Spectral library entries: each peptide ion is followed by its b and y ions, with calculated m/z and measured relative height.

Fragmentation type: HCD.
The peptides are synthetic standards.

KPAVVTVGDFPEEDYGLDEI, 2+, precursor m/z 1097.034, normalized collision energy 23
226.15 6 b2+
261.14 7 y2+
297.19 4 b3+
376.17 16 y3+
396.26 24 b4+
489.26 9 y4+
495.33 36 b5+
546.28 25 y5+
596.38 15 b6+
685.35 3 b13++
695.45 69 b7+
709.34 31 y6+
742.87 19 b14++
752.47 8 b8+
824.40 28 b15++
852.91 41 b16++
867.49 41 b9+
909.45 49 b17++
953.41 7 y8+
966.96 82 b18++
1014.56 89 b10+
1031.49 100 b19++
1179.51 43 y10+
1240.66 13 b12+
1326.57 10 y11+
1369.70 14 b13+
1484.73 9 b14+
1498.62 6 y13+
1647.79 3 b15+

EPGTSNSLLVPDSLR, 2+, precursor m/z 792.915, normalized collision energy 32
175.12 9 y1+
227.10 2 b2+
288.20 2 y2+
375.24 21 y3+
490.26 3 y4+
587.31 100 y5+
686.38 33 y6+
728.39 5 y14++
786.36 2 b8+
799.47 36 y7+
899.45 1 b9+
912.55 16 y8+
998.52 1 b10+
999.58 19 y9+
1113.63 16 y10+
1200.66 15 y11+
1301.71 3 y12+
1358.73 5 y13+

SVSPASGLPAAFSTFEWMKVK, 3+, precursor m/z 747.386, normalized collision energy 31
147.11 11 y1+
187.11 63 b2+
246.18 13 y2+
274.14 22 b3+
371.19 3 b4+
374.28 13 y3+
410.72 1 y6++
442.23 1 b5+
484.26 5 y7++
505.32 11 y4+
529.26 2 b6+
534.78 5 y8++
578.30 5 y9++
651.83 9 y10++
687.35 8 y11++
691.40 21 y5+
699.37 2 b8+
722.87 3 y12++
771.39 100 y13++
820.44 17 y6+
827.94 7 y14++
856.45 12 y15++
899.96 21 y16++
935.48 13 y17++
967.51 18 y7+
984.01 17 y18++
1027.52 9 y19++
1068.55 14 y8+
1155.59 27 y9+
1302.66 18 y10+
1373.69 9 y11+
1444.73 6 y12+
1541.78 50 y13+

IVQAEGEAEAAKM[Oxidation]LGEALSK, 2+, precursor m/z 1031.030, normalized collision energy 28
234.14 40 y2+
341.22 40 b3+
347.23 20 y3+
412.26 20 b4+
418.27 40 y4+
541.30 40 b5+
604.33 20 y6+
727.36 20 b7+
760.88 20 y15++
822.40 20 b16++
857.92 20 b17++
860.92 40 y17++
864.45 20 y8+
924.95 100 y18++
927.44 20 b9+
974.49 20 y19++
992.54 40 y9+
1063.58 40 y10+
1134.62 40 y11+
1263.66 40 y12+
1334.70 40 y13+
1520.76 40 y15+